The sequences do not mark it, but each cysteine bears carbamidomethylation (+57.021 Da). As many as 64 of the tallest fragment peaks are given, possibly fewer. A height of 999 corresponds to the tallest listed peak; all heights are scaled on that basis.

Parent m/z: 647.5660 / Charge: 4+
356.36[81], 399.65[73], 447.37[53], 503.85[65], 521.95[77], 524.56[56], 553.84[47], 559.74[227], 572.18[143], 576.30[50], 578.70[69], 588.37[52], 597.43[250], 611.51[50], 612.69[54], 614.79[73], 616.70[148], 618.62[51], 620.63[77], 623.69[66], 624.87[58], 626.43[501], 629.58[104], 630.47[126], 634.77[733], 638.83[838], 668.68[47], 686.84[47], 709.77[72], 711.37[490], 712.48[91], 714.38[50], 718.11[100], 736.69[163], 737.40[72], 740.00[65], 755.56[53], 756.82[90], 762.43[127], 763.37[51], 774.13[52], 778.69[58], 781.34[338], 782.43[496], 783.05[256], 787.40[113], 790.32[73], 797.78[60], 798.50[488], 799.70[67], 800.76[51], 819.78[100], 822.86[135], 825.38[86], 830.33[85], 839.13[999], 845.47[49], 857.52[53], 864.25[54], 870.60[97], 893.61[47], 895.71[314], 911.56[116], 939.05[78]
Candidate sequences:
- NNGGGHLNHSLFWELLSPNSEEK[Label:13C(6)15N(2)] (confidence 90%)
Precursor error: +0.2 ppm; Explained intensity: 45%; Bonds covered: 7 of 22; Source protein: Superoxide dismutase [Mn/Fe] 1 (sodA, P0A0J1); Precursor neutral mass: 2586.235 Da
Fragment annotation: 711.37 (y6), 356.36 (y6^2), 798.50 (y7), 911.56 (y8), 787.40 (y21^3), 825.38 (y22^3), 718.11 (b13^2), 782.43 (b14^2), 839.13 (b15^2), 559.74 (b15^3), 895.71 (b16^2), 939.05 (b17^2), 626.43 (b17^3), 597.43 (y5-17 or b16^3), 712.48 (y6 iso1)

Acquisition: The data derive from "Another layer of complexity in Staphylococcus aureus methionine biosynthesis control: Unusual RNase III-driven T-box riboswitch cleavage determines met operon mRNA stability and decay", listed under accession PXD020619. Organism of origin: Staphylococcus aureus subsp. aureus str. Newman. Cleaved with trypsin. Note that fragmentation was by CID. Expect fragment mass errors of up to 0.5 m/z.